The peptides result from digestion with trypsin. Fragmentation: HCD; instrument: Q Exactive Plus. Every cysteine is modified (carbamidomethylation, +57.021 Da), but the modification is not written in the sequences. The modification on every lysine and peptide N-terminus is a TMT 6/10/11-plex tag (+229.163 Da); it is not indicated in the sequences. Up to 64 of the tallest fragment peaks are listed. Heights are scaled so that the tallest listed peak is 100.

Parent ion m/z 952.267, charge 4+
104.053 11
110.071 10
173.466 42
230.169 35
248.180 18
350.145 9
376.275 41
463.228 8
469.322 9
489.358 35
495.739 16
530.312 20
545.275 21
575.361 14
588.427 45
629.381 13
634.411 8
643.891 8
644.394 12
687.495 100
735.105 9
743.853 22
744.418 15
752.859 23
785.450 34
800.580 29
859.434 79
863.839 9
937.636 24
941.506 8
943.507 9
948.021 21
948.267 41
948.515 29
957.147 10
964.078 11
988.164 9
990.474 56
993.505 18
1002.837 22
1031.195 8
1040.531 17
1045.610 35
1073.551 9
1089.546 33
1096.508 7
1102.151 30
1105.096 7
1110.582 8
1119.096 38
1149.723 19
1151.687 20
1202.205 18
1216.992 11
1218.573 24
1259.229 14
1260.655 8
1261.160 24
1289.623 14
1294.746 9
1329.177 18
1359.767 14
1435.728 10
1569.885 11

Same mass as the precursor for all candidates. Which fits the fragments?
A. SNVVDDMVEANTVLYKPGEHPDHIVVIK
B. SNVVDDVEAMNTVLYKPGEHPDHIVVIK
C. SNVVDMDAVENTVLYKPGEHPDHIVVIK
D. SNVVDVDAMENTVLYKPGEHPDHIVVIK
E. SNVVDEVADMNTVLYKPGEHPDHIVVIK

SNVVDDMVEANTVLYKPGEHPDHIVVIK, choice A.

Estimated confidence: 0.90
Labelled peaks: 104.053 (Imm-M); 110.071 (Imm-H); 230.169 (tag ion); 350.145 (internal HPD); 376.275 (y1); 463.228 (internal PDHI); 469.322 (y6²⁺); 489.358 (y2); 530.312 (b3); 575.361 (y8²⁺); 588.427 (y3); 629.381 (b4); 634.411 (internal LYK); 643.891 (y9²⁺); 687.495 (y4); 735.105 (y15³⁺); 785.450 (y12²⁺); 800.580 (y5); 859.434 (b6); 937.636 (y6); 948.021 (parent-NH3⁴⁺); 948.267 (parent-NH3⁴⁺ M+1); 948.515 (parent-NH3⁴⁺ M+2); 957.147 (b22³⁺); 964.078 (y13²⁺); 990.474 (b7); 1002.837 (b23³⁺); 1040.531 (b24³⁺); 1045.610 (y14²⁺); 1073.551 (b25³⁺); 1089.546 (b8); 1102.151 (y15²⁺); 1110.582 (b16-NH3²⁺); 1119.096 (b16²⁺); 1149.723 (y8); 1151.687 (y16²⁺); 1202.205 (y17²⁺); 1259.229 (y18²⁺); 1260.655 (b19²⁺); 1261.160 (b19²⁺ M+1); 1289.623 (b10); 1294.746 (y19²⁺); 1329.177 (b20²⁺); 1569.885 (y12)